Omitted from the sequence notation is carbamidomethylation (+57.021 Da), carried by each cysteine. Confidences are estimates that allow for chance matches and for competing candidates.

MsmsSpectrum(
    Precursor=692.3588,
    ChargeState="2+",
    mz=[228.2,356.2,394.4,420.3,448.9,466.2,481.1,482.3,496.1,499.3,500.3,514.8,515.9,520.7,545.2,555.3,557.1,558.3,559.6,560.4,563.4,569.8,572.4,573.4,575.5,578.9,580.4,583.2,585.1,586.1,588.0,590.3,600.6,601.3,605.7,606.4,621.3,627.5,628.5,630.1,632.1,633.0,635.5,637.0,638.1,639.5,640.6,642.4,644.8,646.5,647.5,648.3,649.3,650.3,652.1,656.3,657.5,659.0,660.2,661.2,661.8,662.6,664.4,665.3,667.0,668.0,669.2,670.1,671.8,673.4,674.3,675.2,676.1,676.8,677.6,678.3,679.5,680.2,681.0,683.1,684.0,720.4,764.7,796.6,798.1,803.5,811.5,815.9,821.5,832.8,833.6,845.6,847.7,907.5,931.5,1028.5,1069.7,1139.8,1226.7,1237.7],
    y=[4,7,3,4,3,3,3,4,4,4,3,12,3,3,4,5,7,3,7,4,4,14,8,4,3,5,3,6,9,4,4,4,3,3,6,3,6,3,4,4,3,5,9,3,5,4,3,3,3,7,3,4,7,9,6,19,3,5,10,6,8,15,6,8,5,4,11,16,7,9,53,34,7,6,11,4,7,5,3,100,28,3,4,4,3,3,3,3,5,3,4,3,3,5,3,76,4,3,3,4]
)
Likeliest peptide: LNQPPEDGISSVK, 75% or NLQDP[Oxidation]VP[Oxidation]KESPK, 15%
The fragments do not clearly separate these candidates.
Neutral mass: 1382.703 Da
Peak annotations under the best match: 356.2 is b3 | 420.3 is y4 | 514.8 is y10^2 | 569.8 is y11-H2O^2 | 572.4 is y6-H2O | 590.3 is y6 | 679.5 is b6 | 683.1 is precursor-H2O^2 | 931.5 is y9 | 1028.5 is y10 | 1237.7 is b12

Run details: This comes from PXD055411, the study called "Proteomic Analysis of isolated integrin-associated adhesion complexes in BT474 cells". The sample material stems from Homo sapiens. Experimental condition: strain: BT474; material: isolated integrin-associated adhesion complexes. The mass spectrometer used for acquisition was LTQ FT. Fragment masses are of low resolution, good to about 0.5 m/z.